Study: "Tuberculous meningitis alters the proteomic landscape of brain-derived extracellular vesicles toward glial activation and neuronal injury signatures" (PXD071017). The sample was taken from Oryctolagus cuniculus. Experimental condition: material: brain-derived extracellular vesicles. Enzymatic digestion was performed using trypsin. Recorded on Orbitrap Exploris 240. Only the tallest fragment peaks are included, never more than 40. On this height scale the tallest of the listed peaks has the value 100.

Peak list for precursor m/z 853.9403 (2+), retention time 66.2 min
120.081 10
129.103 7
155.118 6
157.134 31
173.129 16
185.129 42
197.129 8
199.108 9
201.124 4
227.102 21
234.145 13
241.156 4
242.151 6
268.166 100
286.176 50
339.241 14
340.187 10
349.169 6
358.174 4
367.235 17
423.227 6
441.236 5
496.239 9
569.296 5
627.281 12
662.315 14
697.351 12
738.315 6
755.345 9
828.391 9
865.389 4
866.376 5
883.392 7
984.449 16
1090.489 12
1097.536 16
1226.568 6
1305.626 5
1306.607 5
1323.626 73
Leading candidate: AMVALIDVFHQYSGR
Certainty: weak, 60%
Other candidates: something unlisted (weak, 40%)
Neutral mass: 1705.866 Da
Ion assignments: immonium F (120.081), y9-H2O (1090.489)